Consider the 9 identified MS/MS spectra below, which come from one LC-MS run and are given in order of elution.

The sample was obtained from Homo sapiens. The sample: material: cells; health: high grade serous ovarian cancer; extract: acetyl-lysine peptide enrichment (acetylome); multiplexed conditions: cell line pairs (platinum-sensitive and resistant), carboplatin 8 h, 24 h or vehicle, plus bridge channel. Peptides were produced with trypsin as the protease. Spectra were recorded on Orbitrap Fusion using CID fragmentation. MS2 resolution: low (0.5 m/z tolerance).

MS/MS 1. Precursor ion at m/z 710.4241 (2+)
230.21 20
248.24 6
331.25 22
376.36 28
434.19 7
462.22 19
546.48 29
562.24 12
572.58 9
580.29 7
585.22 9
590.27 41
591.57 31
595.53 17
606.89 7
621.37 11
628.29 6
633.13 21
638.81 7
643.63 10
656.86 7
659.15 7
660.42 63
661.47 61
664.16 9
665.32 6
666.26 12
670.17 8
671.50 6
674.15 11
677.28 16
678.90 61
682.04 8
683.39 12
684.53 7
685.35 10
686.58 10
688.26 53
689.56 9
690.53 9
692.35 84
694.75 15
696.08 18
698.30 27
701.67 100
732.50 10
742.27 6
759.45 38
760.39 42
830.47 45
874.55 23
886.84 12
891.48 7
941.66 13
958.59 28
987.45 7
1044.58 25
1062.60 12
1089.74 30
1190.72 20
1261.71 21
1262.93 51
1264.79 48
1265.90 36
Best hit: (+229.16)-TMQAVNK(+42.01)K(+229.16) (0.99)
What each peak is:
230.21 20 ?
248.24 6 ?
331.25 22 b1
376.36 28 y1
434.19 7 a2
462.22 19 b2
546.48 29 y2
562.24 12 a3
572.58 9 ?
580.29 7 ?
585.22 9 ?
590.27 41 b3
591.57 31 ?
595.53 17 ?
606.89 7 ?
621.37 11 ?
628.29 6 ?
633.13 21 ?
638.81 7 ?
643.63 10 ?
656.86 7 ?
659.15 7 ?
660.42 63 y3
661.47 61 ?
664.16 9 ?
665.32 6 ?
666.26 12 ?
670.17 8 ?
671.50 6 ?
674.15 11 ?
677.28 16 ?
678.90 61 ?
682.04 8 ?
683.39 12 ?
684.53 7 ?
685.35 10 ?
686.58 10 ?
688.26 53 ?
689.56 9 ?
690.53 9 ?
692.35 84 ?
694.75 15 ?
696.08 18 ?
698.30 27 ?
701.67 100 precursor-H2O^2+
732.50 10 ?
742.27 6 b5-H2O
759.45 38 y4
760.39 42 b5
830.47 45 y5
874.55 23 b6
886.84 12 ?
891.48 7 ?
941.66 13 y6-NH3
958.59 28 y6
987.45 7 ?
1044.58 25 b7
1062.60 12 ?
1089.74 30 y7
1190.72 20 ?
1261.71 21 ?
1262.93 51 ?
1264.79 48 ?
1265.90 36 ?

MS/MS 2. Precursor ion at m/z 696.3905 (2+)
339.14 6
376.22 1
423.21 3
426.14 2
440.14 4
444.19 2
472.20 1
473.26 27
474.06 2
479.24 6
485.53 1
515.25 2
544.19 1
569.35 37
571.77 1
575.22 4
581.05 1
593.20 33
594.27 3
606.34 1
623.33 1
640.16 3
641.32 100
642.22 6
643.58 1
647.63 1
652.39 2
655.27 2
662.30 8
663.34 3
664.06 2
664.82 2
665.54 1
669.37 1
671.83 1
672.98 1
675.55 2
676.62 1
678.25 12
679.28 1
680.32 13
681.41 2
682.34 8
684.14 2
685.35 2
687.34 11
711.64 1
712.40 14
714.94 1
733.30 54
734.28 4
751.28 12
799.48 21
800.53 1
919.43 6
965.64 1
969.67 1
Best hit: (+42.01)-PDPAK(+42.01)SAPAPK(+229.16) (0.99)
What each peak is:
339.14 6 ?
376.22 1 ?
423.21 3 b4
426.14 2 ?
440.14 4 ?
444.19 2 ?
472.20 1 ?
473.26 27 y2
474.06 2 y2 M+1
479.24 6 ?
485.53 1 ?
515.25 2 ?
544.19 1 ?
569.35 37 y9^2+
571.77 1 ?
575.22 4 b5-H2O
581.05 1 ?
593.20 33 b5
594.27 3 b5 M+1
606.34 1 ?
623.33 1 ?
640.16 3 ?
641.32 100 y4
642.22 6 y4 M+1
643.58 1 ?
647.63 1 ?
652.39 2 ?
655.27 2 ?
662.30 8 b6-H2O
663.34 3 ?
664.06 2 ?
664.82 2 ?
665.54 1 ?
669.37 1 ?
671.83 1 ?
672.98 1 ?
675.55 2 ?
676.62 1 ?
678.25 12 ?
679.28 1 ?
680.32 13 b6
681.41 2 b6 M+1
682.34 8 ?
684.14 2 ?
685.35 2 ?
687.34 11 precursor-H2O^2+
711.64 1 ?
712.40 14 y5
714.94 1 ?
733.30 54 b7-H2O
734.28 4 ?
751.28 12 b7
799.48 21 y6
800.53 1 y6 M+1
919.43 6 b9
965.64 1 ?
969.67 1 ?

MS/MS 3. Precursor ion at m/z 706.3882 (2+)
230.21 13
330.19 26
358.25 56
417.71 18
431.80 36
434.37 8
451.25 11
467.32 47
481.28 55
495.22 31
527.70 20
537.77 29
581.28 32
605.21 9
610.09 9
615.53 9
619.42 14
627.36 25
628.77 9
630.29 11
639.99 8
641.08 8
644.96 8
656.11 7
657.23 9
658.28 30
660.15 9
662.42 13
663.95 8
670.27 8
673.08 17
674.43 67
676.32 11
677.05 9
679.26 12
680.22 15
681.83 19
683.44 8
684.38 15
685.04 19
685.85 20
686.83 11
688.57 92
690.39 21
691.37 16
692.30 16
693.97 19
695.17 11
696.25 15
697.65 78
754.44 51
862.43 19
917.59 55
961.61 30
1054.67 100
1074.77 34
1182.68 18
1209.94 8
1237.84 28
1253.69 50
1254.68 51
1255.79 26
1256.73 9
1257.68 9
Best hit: (+229.16)-QHYGFVLYR (0.99)
What each peak is:
230.21 13 ?
330.19 26 a1
358.25 56 b1
417.71 18 ?
431.80 36 b5^2+
434.37 8 y3-NH3
451.25 11 y3
467.32 47 a2
481.28 55 b6^2+
495.22 31 b2
527.70 20 ?
537.77 29 ?
581.28 32 ?
605.21 9 ?
610.09 9 ?
615.53 9 ?
619.42 14 ?
627.36 25 ?
628.77 9 ?
630.29 11 a3
639.99 8 ?
641.08 8 ?
644.96 8 ?
656.11 7 ?
657.23 9 ?
658.28 30 b3
660.15 9 ?
662.42 13 ?
663.95 8 ?
670.27 8 ?
673.08 17 ?
674.43 67 ?
676.32 11 ?
677.05 9 ?
679.26 12 ?
680.22 15 ?
681.83 19 ?
683.44 8 ?
684.38 15 ?
685.04 19 ?
685.85 20 ?
686.83 11 ?
688.57 92 ?
690.39 21 ?
691.37 16 ?
692.30 16 ?
693.97 19 ?
695.17 11 ?
696.25 15 ?
697.65 78 ?
754.44 51 y6
862.43 19 b5
917.59 55 y7
961.61 30 b6
1054.67 100 y8
1074.77 34 b7
1182.68 18 ?
1209.94 8 a8
1237.84 28 b8
1253.69 50 ?
1254.68 51 ?
1255.79 26 ?
1256.73 9 ?
1257.68 9 ?

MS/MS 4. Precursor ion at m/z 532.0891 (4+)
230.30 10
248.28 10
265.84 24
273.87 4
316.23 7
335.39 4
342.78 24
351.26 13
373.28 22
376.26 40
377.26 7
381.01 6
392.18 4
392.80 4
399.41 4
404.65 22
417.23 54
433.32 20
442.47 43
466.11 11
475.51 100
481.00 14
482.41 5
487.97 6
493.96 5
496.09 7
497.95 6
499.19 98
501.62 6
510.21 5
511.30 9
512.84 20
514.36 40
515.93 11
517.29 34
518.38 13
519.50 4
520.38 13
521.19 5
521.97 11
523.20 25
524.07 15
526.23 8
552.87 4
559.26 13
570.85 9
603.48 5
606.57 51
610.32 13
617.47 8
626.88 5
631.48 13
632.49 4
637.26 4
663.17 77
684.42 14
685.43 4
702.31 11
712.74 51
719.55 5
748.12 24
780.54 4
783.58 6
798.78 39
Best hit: (+229.16)-K(+229.16)GATPGK(+42.01)ALVATPGK(+229.16) (0.95)
What each peak is:
230.30 10 ?
248.28 10 ?
265.84 24 y3^2+
273.87 4 ?
316.23 7 ?
335.39 4 ?
342.78 24 ?
351.26 13 ?
373.28 22 ?
376.26 40 y1
377.26 7 y1 M+1
381.01 6 ?
392.18 4 ?
392.80 4 ?
399.41 4 ?
404.65 22 ?
417.23 54 ?
433.32 20 y2
442.47 43 b9^3+
466.11 11 ?
475.51 100 b10^3+
481.00 14 ?
482.41 5 ?
487.97 6 ?
493.96 5 ?
496.09 7 ?
497.95 6 ?
499.19 98 b11^3+
501.62 6 ?
510.21 5 ?
511.30 9 ?
512.84 20 ?
514.36 40 ?
515.93 11 ?
517.29 34 ?
518.38 13 ?
519.50 4 ?
520.38 13 ?
521.19 5 ?
521.97 11 ?
523.20 25 ?
524.07 15 ?
526.23 8 ?
552.87 4 ?
559.26 13 ?
570.85 9 b7^2+
603.48 5 ?
606.57 51 b8^2+
610.32 13 ?
617.47 8 ?
626.88 5 ?
631.48 13 y4
632.49 4 y4 M+1
637.26 4 ?
663.17 77 b9^2+
684.42 14 y5-H2O
685.43 4 ?
702.31 11 y5
712.74 51 b10^2+
719.55 5 ?
748.12 24 b11^2+
780.54 4 ?
783.58 6 y6-H2O
798.78 39 b12^2+

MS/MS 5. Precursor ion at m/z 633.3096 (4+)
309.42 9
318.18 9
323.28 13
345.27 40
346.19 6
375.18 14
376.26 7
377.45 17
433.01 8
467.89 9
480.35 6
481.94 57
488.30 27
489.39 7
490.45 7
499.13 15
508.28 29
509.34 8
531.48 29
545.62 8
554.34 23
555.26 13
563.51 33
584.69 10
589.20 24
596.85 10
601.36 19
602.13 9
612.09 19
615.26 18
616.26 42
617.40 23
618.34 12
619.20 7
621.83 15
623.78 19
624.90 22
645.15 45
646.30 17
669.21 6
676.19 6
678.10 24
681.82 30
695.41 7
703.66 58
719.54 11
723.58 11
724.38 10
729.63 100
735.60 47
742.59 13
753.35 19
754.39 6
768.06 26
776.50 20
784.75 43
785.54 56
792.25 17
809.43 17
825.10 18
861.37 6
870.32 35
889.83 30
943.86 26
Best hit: (+229.16)-DYHFK(+42.01)VDNDENEHQLSLR (0.99)
What each peak is:
309.42 9 ?
318.18 9 ?
323.28 13 b3^2+
345.27 40 b1
346.19 6 ?
375.18 14 y3
376.26 7 ?
377.45 17 y6^2+
433.01 8 ?
467.89 9 ?
480.35 6 a2
481.94 57 b5^2+
488.30 27 y4
489.39 7 y4 M+1
490.45 7 ?
499.13 15 ?
508.28 29 b2
509.34 8 b2 M+1
531.48 29 b6^2+
545.62 8 ?
554.34 23 ?
555.26 13 ?
563.51 33 y9^2+
584.69 10 ?
589.20 24 ?
596.85 10 ?
601.36 19 ?
602.13 9 ?
612.09 19 ?
615.26 18 ?
616.26 42 y5
617.40 23 ?
618.34 12 ?
619.20 7 ?
621.83 15 ?
623.78 19 ?
624.90 22 ?
645.15 45 b3
646.30 17 b3 M+1
669.21 6 ?
676.19 6 ?
678.10 24 y11^2+
681.82 30 ?
695.41 7 ?
703.66 58 b9^2+
719.54 11 ?
723.58 11 ?
724.38 10 ?
729.63 100 y17^3+
735.60 47 y12^2+
742.59 13 ?
753.35 19 y6
754.39 6 y6 M+1
768.06 26 b10^2+
776.50 20 ?
784.75 43 y13^2+
785.54 56 ?
792.25 17 b4
809.43 17 ?
825.10 18 b11^2+
861.37 6 ?
870.32 35 y14^2+
889.83 30 b12^2+
943.86 26 ?

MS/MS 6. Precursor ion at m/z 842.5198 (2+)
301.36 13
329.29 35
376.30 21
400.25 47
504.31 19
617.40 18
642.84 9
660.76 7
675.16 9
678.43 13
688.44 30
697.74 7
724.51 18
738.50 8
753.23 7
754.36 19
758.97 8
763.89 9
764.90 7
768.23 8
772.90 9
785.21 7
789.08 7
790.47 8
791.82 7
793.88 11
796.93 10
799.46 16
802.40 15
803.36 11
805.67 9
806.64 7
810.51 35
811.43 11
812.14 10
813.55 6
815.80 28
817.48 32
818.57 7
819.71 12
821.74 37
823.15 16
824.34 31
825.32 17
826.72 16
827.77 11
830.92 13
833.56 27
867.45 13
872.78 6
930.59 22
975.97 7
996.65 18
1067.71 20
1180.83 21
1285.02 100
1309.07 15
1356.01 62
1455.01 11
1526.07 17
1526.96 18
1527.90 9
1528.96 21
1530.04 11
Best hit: (+229.16)-VAPSK(+42.01)LEALQK(+229.16) (0.90)
What each peak is:
301.36 13 a1
329.29 35 b1
376.30 21 y1
400.25 47 b2
504.31 19 y2
617.40 18 y3
642.84 9 y9^2+
660.76 7 ?
675.16 9 ?
678.43 13 y10^2+
688.44 30 y4
697.74 7 ?
724.51 18 ?
738.50 8 ?
753.23 7 ?
754.36 19 b5
758.97 8 ?
763.89 9 ?
764.90 7 ?
768.23 8 ?
772.90 9 ?
785.21 7 ?
789.08 7 ?
790.47 8 ?
791.82 7 ?
793.88 11 ?
796.93 10 ?
799.46 16 y5-H2O
802.40 15 ?
803.36 11 ?
805.67 9 ?
806.64 7 ?
810.51 35 ?
811.43 11 ?
812.14 10 ?
813.55 6 ?
815.80 28 ?
817.48 32 y5
818.57 7 y5 M+1
819.71 12 ?
821.74 37 ?
823.15 16 ?
824.34 31 ?
825.32 17 ?
826.72 16 ?
827.77 11 ?
830.92 13 ?
833.56 27 precursor-H2O^2+
867.45 13 b6
872.78 6 ?
930.59 22 y6
975.97 7 ?
996.65 18 b7
1067.71 20 b8
1180.83 21 b9
1285.02 100 y9
1309.07 15 ?
1356.01 62 y10
1455.01 11 ?
1526.07 17 ?
1526.96 18 ?
1527.90 9 ?
1528.96 21 ?
1530.04 11 ?

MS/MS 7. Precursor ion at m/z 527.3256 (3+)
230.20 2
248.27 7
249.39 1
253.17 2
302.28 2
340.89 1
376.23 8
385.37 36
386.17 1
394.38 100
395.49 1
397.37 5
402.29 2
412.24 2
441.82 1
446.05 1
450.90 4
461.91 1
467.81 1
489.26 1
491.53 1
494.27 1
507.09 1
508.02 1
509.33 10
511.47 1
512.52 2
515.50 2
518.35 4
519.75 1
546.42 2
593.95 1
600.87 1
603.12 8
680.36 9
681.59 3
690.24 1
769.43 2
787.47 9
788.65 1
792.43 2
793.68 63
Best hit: (+229.16)-FFGVIPSGK(+42.01)K(+229.16) (0.99)
What each peak is:
230.20 2 ?
248.27 7 ?
249.39 1 ?
253.17 2 ?
302.28 2 ?
340.89 1 ?
376.23 8 y1
385.37 36 y5-H2O^2+
386.17 1 ?
394.38 100 y5^2+
395.49 1 ?
397.37 5 b5^2+
402.29 2 ?
412.24 2 ?
441.82 1 ?
446.05 1 ?
450.90 4 y6^2+
461.91 1 ?
467.81 1 ?
489.26 1 ?
491.53 1 ?
494.27 1 ?
507.09 1 ?
508.02 1 ?
509.33 10 ?
511.47 1 ?
512.52 2 ?
515.50 2 ?
518.35 4 ?
519.75 1 ?
546.42 2 y2
593.95 1 ?
600.87 1 ?
603.12 8 b9^2+
680.36 9 b4
681.59 3 ?
690.24 1 ?
769.43 2 ?
787.47 9 y5
788.65 1 y5 M+1
792.43 2 ?
793.68 63 ?

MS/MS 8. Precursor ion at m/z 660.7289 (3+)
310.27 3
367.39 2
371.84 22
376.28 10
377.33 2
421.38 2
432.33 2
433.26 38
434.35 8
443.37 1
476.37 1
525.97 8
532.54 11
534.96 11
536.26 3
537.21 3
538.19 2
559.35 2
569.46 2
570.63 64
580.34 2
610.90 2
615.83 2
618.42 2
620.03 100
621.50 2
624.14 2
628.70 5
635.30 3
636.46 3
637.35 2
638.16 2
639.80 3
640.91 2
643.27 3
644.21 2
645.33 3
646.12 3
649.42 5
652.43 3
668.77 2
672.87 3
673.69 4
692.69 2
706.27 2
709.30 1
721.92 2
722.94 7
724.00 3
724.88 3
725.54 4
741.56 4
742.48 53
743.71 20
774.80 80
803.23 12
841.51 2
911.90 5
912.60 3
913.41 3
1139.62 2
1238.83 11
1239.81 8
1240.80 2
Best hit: (+229.16)-YWFAATVAVPLVGK(+229.16) (0.99)
What each peak is:
310.27 3 ?
367.39 2 ?
371.84 22 y5^2+
376.28 10 y1
377.33 2 y1 M+1
421.38 2 y6^2+
432.33 2 ?
433.26 38 y2
434.35 8 y2 M+1
443.37 1 ?
476.37 1 ?
525.97 8 b7-H2O^2+
532.54 11 y3
534.96 11 b7^2+
536.26 3 ?
537.21 3 ?
538.19 2 ?
559.35 2 ?
569.46 2 ?
570.63 64 b8^2+
580.34 2 ?
610.90 2 ?
615.83 2 ?
618.42 2 ?
620.03 100 b9^2+
621.50 2 ?
624.14 2 ?
628.70 5 ?
635.30 3 ?
636.46 3 ?
637.35 2 ?
638.16 2 ?
639.80 3 ?
640.91 2 ?
643.27 3 ?
644.21 2 ?
645.33 3 y4
646.12 3 ?
649.42 5 ?
652.43 3 ?
668.77 2 ?
672.87 3 ?
673.69 4 ?
692.69 2 ?
706.27 2 ?
709.30 1 ?
721.92 2 ?
722.94 7 ?
724.00 3 ?
724.88 3 ?
725.54 4 ?
741.56 4 ?
742.48 53 y5
743.71 20 ?
774.80 80 b12^2+
803.23 12 b13^2+
841.51 2 y6
911.90 5 ?
912.60 3 y7
913.41 3 ?
1139.62 2 b8
1238.83 11 b9
1239.81 8 b9 M+1
1240.80 2 ?

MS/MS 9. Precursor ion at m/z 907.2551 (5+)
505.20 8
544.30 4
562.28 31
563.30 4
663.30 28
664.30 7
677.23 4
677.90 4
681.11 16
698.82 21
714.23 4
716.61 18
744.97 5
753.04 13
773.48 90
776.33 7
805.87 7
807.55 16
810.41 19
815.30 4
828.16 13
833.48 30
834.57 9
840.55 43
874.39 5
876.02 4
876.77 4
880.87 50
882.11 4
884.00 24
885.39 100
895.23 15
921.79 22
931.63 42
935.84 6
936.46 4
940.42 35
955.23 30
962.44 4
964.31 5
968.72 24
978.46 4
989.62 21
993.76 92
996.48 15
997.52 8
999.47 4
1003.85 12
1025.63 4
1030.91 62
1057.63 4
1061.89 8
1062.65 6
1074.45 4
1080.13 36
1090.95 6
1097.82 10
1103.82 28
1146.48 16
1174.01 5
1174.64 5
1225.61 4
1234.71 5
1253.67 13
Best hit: (+229.16)-RC(+57.02)PHPLTFDVNNPLHLDYVMAAANLFAQTYGLTGSQDR (0.90)
What each peak is:
505.20 8 y4
544.30 4 y5-H2O
562.28 31 y5
563.30 4 y5 M+1
663.30 28 y6
664.30 7 y6 M+1
677.23 4 ?
677.90 4 ?
681.11 16 ?
698.82 21 ?
714.23 4 ?
716.61 18 ?
744.97 5 ?
753.04 13 ?
773.48 90 ?
776.33 7 y7
805.87 7 ?
807.55 16 ?
810.41 19 ?
815.30 4 ?
828.16 13 ?
833.48 30 y8
834.57 9 y8 M+1
840.55 43 ?
874.39 5 ?
876.02 4 ?
876.77 4 ?
880.87 50 ?
882.11 4 ?
884.00 24 b20^3+
885.39 100 ?
895.23 15 ?
921.79 22 ?
931.63 42 b22^3+
935.84 6 ?
936.46 4 ?
940.42 35 ?
955.23 30 b23^3+
962.44 4 ?
964.31 5 ?
968.72 24 ?
978.46 4 y9-H2O
989.62 21 y27^3+
993.76 92 ?
996.48 15 y9
997.52 8 y9 M+1
999.47 4 ?
1003.85 12 ?
1025.63 4 ?
1030.91 62 b25^3+
1057.63 4 y20^2+
1061.89 8 ?
1062.65 6 ?
1074.45 4 ?
1080.13 36 ?
1090.95 6 ?
1097.82 10 ?
1103.82 28 ?
1146.48 16 ?
1174.01 5 ?
1174.64 5 ?
1225.61 4 y11
1234.71 5 ?
1253.67 13 ?